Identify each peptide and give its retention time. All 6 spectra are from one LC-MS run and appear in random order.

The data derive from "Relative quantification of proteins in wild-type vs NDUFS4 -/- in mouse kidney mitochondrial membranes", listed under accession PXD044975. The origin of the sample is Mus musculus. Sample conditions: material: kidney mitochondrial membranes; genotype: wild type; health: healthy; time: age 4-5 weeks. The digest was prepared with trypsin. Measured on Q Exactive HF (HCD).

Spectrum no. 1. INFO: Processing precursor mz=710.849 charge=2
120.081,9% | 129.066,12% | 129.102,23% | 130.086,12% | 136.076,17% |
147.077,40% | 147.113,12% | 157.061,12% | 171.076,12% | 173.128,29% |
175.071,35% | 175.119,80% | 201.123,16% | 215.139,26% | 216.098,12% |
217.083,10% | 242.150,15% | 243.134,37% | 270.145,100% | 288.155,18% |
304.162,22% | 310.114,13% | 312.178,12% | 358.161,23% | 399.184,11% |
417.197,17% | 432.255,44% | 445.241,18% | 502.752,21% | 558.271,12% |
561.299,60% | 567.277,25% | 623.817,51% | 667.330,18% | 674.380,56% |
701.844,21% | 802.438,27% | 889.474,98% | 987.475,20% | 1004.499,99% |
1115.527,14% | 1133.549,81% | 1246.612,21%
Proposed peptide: SSLEDSQIEKER
Posterior probability: 99%
Assigned peaks:
120.081,9% (?) | 129.066,12% (?) | 129.102,23% (?) | 130.086,12% (?) | 136.076,17% (?) |
147.077,40% (a2+) | 147.113,12% (?) | 157.061,12% (b2-H2O+) | 171.076,12% (?) | 173.128,29% (int SL-CO) |
175.071,35% (b2+) | 175.119,80% (y1+) | 201.123,16% (int SL) | 215.139,26% (int LE-CO) | 216.098,12% (int SQ) |
217.083,10% (?) | 242.150,15% (int QI) | 243.134,37% (int LE) | 270.145,100% (b3-H2O+) | 288.155,18% (b3+) |
304.162,22% (y2+) | 310.114,13% (?) | 312.178,12% (?) | 358.161,23% (int LED) | 399.184,11% (b4-H2O+) |
417.197,17% (b4+) | 432.255,44% (y3+) | 445.241,18% (y7++) | 502.752,21% (y8++) | 558.271,12% (y9-H2O++) |
561.299,60% (y4+) | 567.277,25% (y9++) | 623.817,51% (y10++) | 667.330,18% (y11++) | 674.380,56% (y5+) |
701.844,21% (precursor-H2O++) | 802.438,27% (y6+) | 889.474,98% (y7+) | 987.475,20% (y8-NH3+) | 1004.499,99% (y8+) |
1115.527,14% (y9-H2O+) | 1133.549,81% (y9+) | 1246.612,21% (y10+)
Recorded at 18.9 min

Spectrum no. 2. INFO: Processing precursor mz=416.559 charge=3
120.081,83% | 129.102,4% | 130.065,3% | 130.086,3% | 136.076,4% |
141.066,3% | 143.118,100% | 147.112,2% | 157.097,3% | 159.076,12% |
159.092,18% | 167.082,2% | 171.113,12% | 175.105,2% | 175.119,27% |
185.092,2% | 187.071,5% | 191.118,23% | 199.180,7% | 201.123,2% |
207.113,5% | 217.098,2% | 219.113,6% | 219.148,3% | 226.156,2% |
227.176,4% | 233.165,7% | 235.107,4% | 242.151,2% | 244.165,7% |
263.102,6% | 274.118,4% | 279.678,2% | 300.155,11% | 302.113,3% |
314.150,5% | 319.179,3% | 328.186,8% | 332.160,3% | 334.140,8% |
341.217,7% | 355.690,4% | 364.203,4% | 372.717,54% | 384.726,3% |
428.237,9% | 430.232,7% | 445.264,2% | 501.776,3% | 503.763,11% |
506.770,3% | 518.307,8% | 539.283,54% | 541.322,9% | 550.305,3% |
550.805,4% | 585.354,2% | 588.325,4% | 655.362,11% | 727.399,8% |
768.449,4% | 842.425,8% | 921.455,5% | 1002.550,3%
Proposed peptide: GIAFDWINRR
Posterior probability: 99%
Assigned peaks:
120.081,83% (immonium F) | 129.102,4% (?) | 130.065,3% (?) | 130.086,3% (?) | 136.076,4% (?) |
141.066,3% (?) | 143.118,100% (a2+) | 147.112,2% (?) | 157.097,3% (?) | 159.076,12% (?) |
159.092,18% (immonium W) | 167.082,2% (?) | 171.113,12% (b2+) | 175.105,2% (?) | 175.119,27% (y1+) |
185.092,2% (?) | 187.071,5% (?) | 191.118,23% (int AF-CO) | 199.180,7% (?) | 201.123,2% (?) |
207.113,5% (?) | 217.098,2% (?) | 219.113,6% (int AF) | 219.148,3% (?) | 226.156,2% (?) |
227.176,4% (?) | 233.165,7% (?) | 235.107,4% (int FD-CO) | 242.151,2% (b3+) | 244.165,7% (?) |
263.102,6% (int FD) | 274.118,4% (int DW-CO) | 279.678,2% (y4++) | 300.155,11% (?) | 302.113,3% (int DW) |
314.150,5% (?) | 319.179,3% (?) | 328.186,8% (?) | 332.160,3% (?) | 334.140,8% (int AFD) |
341.217,7% (?) | 355.690,4% (?) | 364.203,4% (y5-NH3++) | 372.717,54% (y5++) | 384.726,3% (?) |
428.237,9% (y3-NH3+) | 430.232,7% (y6++) | 445.264,2% (y3+) | 501.776,3% (?) | 503.763,11% (y7++) |
506.770,3% (?) | 518.307,8% (?) | 539.283,54% (y8++) | 541.322,9% (y4-NH3+) | 550.305,3% (?) |
550.805,4% (?) | 585.354,2% (?) | 588.325,4% (?) | 655.362,11% (?) | 727.399,8% (y5-NH3+) |
768.449,4% (?) | 842.425,8% (y6-NH3+) | 921.455,5% (?) | 1002.550,3% (?)
Recorded at 41.8 min

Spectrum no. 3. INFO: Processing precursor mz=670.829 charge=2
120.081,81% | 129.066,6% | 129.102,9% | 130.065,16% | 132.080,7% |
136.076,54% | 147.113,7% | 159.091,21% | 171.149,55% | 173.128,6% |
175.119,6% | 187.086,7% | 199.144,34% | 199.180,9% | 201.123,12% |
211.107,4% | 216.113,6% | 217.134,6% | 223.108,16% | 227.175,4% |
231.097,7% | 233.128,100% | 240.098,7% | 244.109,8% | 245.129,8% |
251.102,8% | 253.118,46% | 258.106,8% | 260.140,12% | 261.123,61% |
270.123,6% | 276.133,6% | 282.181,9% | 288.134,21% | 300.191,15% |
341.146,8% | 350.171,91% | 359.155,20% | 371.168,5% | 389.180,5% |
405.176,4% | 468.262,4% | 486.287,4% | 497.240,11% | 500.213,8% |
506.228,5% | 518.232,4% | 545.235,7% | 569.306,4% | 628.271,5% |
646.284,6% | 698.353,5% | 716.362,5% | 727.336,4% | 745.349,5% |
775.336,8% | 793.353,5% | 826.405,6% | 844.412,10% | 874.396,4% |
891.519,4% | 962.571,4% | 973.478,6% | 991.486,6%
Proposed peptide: VVTWTEQFPYA
Posterior probability: 99%
Assigned peaks:
120.081,81% (immonium F) | 129.066,6% (?) | 129.102,9% (?) | 130.065,16% (?) | 132.080,7% (?) |
136.076,54% (immonium Y) | 147.113,7% (?) | 159.091,21% (immonium W) | 171.149,55% (a2+) | 173.128,6% (int VT-CO) |
175.119,6% (?) | 187.086,7% (?) | 199.144,34% (b2+) | 199.180,9% (?) | 201.123,12% (int VT) |
211.107,4% (?) | 216.113,6% (?) | 217.134,6% (int FP-CO) | 223.108,16% (?) | 227.175,4% (?) |
231.097,7% (int TE) | 233.128,100% (int PY-CO) | 240.098,7% (int EQ-H2O) | 244.109,8% (?) | 245.129,8% (int FP) |
251.102,8% (?) | 253.118,46% (y2+) | 258.106,8% (int EQ) | 260.140,12% (int TW-CO) | 261.123,61% (int PY) |
270.123,6% (int TW-H2O) | 276.133,6% (int QF) | 282.181,9% (b3-H2O+) | 288.134,21% (int TW) | 300.191,15% (b3+) |
341.146,8% (int TEQ-H2O) | 350.171,91% (y3+) | 359.155,20% (int TEQ) | 371.168,5% (?) | 389.180,5% (int TWT) |
405.176,4% (int EQF) | 468.262,4% (b4-H2O+) | 486.287,4% (?) | 497.240,11% (y4+) | 500.213,8% (?) |
506.228,5% (int TEQF) | 518.232,4% (?) | 545.235,7% (int WTEQ) | 569.306,4% (b5-H2O+) | 628.271,5% (?) |
646.284,6% (?) | 698.353,5% (b6-H2O+) | 716.362,5% (b6+) | 727.336,4% (?) | 745.349,5% (?) |
775.336,8% (?) | 793.353,5% (?) | 826.405,6% (b7-H2O+) | 844.412,10% (b7+) | 874.396,4% (?) |
891.519,4% (?) | 962.571,4% (?) | 973.478,6% (b8-H2O+) | 991.486,6% (b8+)
Recorded at 57.2 min

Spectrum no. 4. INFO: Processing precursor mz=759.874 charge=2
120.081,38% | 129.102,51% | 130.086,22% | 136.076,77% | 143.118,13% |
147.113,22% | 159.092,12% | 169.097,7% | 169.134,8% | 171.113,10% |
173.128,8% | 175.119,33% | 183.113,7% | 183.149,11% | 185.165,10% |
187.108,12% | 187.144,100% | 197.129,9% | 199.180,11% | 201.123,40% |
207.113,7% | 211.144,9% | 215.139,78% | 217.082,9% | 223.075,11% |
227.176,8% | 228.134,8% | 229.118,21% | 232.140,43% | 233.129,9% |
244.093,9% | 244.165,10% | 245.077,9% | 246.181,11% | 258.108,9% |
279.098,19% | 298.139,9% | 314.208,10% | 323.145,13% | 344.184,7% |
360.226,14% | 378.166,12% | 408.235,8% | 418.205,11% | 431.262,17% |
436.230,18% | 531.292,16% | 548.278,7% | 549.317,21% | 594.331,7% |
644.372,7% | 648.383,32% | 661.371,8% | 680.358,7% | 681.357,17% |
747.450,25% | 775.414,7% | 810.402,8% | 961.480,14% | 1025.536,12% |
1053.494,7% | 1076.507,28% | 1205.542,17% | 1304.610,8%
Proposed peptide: TLVEN(deam)GEMILADGR
Posterior probability: 99%
Assigned peaks:
120.081,38% (?) | 129.102,51% (?) | 130.086,22% (?) | 136.076,77% (?) | 143.118,13% (?) |
147.113,22% (?) | 159.092,12% (?) | 169.097,7% (?) | 169.134,8% (?) | 171.113,10% (?) |
173.128,8% (?) | 175.119,33% (y1+) | 183.113,7% (?) | 183.149,11% (?) | 185.165,10% (?) |
187.108,12% (?) | 187.144,100% (a2+) | 197.129,9% (b2-H2O+) | 199.180,11% (?) | 201.123,40% (?) |
207.113,7% (?) | 211.144,9% (?) | 215.139,78% (b2+) | 217.082,9% (?) | 223.075,11% (?) |
227.176,8% (?) | 228.134,8% (?) | 229.118,21% (?) | 232.140,43% (y2+) | 233.129,9% (?) |
244.093,9% (int ADG) | 244.165,10% (?) | 245.077,9% (?) | 246.181,11% (?) | 258.108,9% (?) |
279.098,19% (?) | 298.139,9% (?) | 314.208,10% (b3+) | 323.145,13% (?) | 344.184,7% (?) |
360.226,14% (?) | 378.166,12% (?) | 408.235,8% (?) | 418.205,11% (y4+) | 431.262,17% (?) |
436.230,18% (?) | 531.292,16% (y5+) | 548.278,7% (?) | 549.317,21% (?) | 594.331,7% (?) |
644.372,7% (y6+) | 648.383,32% (?) | 661.371,8% (?) | 680.358,7% (?) | 681.357,17% (?) |
747.450,25% (?) | 775.414,7% (y7+) | 810.402,8% (?) | 961.480,14% (y9+) | 1025.536,12% (?) |
1053.494,7% (?) | 1076.507,28% (y10+) | 1205.542,17% (y11+) | 1304.610,8% (y12+)
Recorded at 43.4 min

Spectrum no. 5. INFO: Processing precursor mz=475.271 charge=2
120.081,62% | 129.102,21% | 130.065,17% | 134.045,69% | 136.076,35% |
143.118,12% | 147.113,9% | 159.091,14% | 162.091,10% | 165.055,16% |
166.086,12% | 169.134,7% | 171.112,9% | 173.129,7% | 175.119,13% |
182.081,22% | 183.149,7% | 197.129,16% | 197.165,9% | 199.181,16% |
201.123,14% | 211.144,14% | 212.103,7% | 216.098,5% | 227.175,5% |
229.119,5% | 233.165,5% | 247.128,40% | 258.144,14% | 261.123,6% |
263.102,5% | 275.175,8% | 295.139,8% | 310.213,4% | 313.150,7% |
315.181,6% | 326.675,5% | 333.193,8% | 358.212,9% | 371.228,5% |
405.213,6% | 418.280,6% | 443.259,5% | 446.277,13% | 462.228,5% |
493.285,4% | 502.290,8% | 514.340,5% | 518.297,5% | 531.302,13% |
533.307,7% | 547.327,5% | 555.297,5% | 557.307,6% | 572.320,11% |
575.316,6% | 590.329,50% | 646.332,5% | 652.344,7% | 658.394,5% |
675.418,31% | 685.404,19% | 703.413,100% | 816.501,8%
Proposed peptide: KGFLSGLLD
Posterior probability: 99%
Assigned peaks:
120.081,62% (immonium F) | 129.102,21% (?) | 130.065,17% (?) | 134.045,69% (y1+) | 136.076,35% (?) |
143.118,12% (int GL-CO) | 147.113,9% (?) | 159.091,14% (?) | 162.091,10% (?) | 165.055,16% (?) |
166.086,12% (?) | 169.134,7% (?) | 171.112,9% (int GL) | 173.129,7% (int LS-CO) | 175.119,13% (?) |
182.081,22% (?) | 183.149,7% (?) | 197.129,16% (?) | 197.165,9% (?) | 199.181,16% (int LL-CO) |
201.123,14% (int LS) | 211.144,14% (?) | 212.103,7% (?) | 216.098,5% (?) | 227.175,5% (int LL) |
229.119,5% (y2-H2O+) | 233.165,5% (?) | 247.128,40% (y2+) | 258.144,14% (int LSG) | 261.123,6% (?) |
263.102,5% (?) | 275.175,8% (?) | 295.139,8% (?) | 310.213,4% (?) | 313.150,7% (?) |
315.181,6% (b3-H2O+) | 326.675,5% (?) | 333.193,8% (b3+) | 358.212,9% (?) | 371.228,5% (int LSGL) |
405.213,6% (int GFLS) | 418.280,6% (a4+) | 443.259,5% (?) | 446.277,13% (b4+) | 462.228,5% (?) |
493.285,4% (?) | 502.290,8% (?) | 514.340,5% (?) | 518.297,5% (?) | 531.302,13% (?) |
533.307,7% (b5+) | 547.327,5% (?) | 555.297,5% (?) | 557.307,6% (?) | 572.320,11% (b6-H2O+) |
575.316,6% (?) | 590.329,50% (b6+) | 646.332,5% (?) | 652.344,7% (?) | 658.394,5% (?) |
675.418,31% (a7+) | 685.404,19% (b7-H2O+) | 703.413,100% (b7+) | 816.501,8% (b8+)
Recorded at 49.9 min

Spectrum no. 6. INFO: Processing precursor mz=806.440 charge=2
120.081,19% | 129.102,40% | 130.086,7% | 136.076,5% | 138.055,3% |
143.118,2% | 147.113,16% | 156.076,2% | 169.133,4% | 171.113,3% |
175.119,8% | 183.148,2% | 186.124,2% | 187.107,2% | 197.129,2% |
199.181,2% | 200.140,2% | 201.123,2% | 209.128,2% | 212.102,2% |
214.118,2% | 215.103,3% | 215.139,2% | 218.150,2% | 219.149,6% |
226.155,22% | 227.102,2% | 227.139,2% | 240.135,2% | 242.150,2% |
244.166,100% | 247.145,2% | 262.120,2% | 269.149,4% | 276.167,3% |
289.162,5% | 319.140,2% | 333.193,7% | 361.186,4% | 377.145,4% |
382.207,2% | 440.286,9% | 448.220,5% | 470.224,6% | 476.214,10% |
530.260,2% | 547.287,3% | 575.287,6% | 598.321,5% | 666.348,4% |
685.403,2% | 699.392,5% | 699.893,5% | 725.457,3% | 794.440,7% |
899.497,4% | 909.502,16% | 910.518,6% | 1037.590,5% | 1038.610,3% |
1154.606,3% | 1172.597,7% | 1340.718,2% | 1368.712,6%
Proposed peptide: VDFGGVKPVGSEPVPK
Posterior probability: 99%
Assigned peaks:
120.081,19% (immonium F) | 129.102,40% (y1-H2O+) | 130.086,7% (y1-NH3+) | 136.076,5% (?) | 138.055,3% (?) |
143.118,2% (?) | 147.113,16% (y1+) | 156.076,2% (?) | 169.133,4% (int PV-CO) | 171.113,3% (?) |
175.119,8% (?) | 183.148,2% (?) | 186.124,2% (?) | 187.107,2% (a2+) | 197.129,2% (int PV) |
199.181,2% (?) | 200.140,2% (?) | 201.123,2% (?) | 209.128,2% (?) | 212.102,2% (?) |
214.118,2% (int GGV) | 215.103,3% (b2+) | 215.139,2% (?) | 218.150,2% (?) | 219.149,6% (?) |
226.155,22% (y2-H2O+) | 227.102,2% (int EP) | 227.139,2% (y2-NH3+) | 240.135,2% (?) | 242.150,2% (?) |
244.166,100% (y2+) | 247.145,2% (?) | 262.120,2% (int FGG) | 269.149,4% (?) | 276.167,3% (?) |
289.162,5% (?) | 319.140,2% (?) | 333.193,7% (?) | 361.186,4% (int FGGV) | 377.145,4% (int DFGG) |
382.207,2% (?) | 440.286,9% (y4+) | 448.220,5% (a5+) | 470.224,6% (int PVGSE) | 476.214,10% (b5+) |
530.260,2% (?) | 547.287,3% (a6+) | 575.287,6% (b6+) | 598.321,5% (?) | 666.348,4% (?) |
685.403,2% (?) | 699.392,5% (y14++) | 699.893,5% (y14++ 13C) | 725.457,3% (?) | 794.440,7% (y8-H2O+) |
899.497,4% (b9+) | 909.502,16% (y9+) | 910.518,6% (?) | 1037.590,5% (y10+) | 1038.610,3% (?) |
1154.606,3% (?) | 1172.597,7% (b12+) | 1340.718,2% (a14+) | 1368.712,6% (b14+)
Recorded at 32.3 min